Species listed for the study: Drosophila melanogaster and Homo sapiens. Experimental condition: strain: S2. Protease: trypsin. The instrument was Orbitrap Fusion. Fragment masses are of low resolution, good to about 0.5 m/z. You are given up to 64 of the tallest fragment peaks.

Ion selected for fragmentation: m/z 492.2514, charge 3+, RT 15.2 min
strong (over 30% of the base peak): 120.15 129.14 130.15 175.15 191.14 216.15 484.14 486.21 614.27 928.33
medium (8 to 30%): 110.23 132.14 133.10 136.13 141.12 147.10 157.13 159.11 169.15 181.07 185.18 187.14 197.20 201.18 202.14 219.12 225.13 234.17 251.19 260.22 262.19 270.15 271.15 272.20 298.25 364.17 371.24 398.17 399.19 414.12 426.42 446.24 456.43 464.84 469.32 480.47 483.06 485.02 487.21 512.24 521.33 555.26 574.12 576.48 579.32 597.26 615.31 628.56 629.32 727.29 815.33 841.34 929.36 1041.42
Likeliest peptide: AFSQLSNLQSHSR (confidence 0.99)
Formula: C62H99N21O21; Monoisotopic mass: 1473.7324 Da; Precursor mass error: -0.0 ppm; Matched intensity: 42%; Observed mass: 1473.732 Da; Stretches of unproven order: A1-F2, S3-Q4
Fragment annotation:
| m/z | ion |
|---|---|
| 120.15 | imm. F |
| 191.14 | a2+ |
| 486.21 | y4+ |
| 614.27 | y5+ |
| 928.33 | y8+ |
| 175.15 | y1+ |
| 464.84 | y8++ |
| 219.12 | b2+ |
| 1041.42 | y9+ |
| 157.13 | y1-H2O+ |
| 727.29 | y6+ |
| 521.33 | y9++ |
| 841.34 | y7+ |
| 262.19 | y2+ |
| 399.19 | y3+ |
| 929.36 | y8+ isotope |
| 615.31 | y5+ isotope |
| 597.26 | y5-NH3+ |
| 487.21 | y4+ isotope |
| 364.17 | y6++ |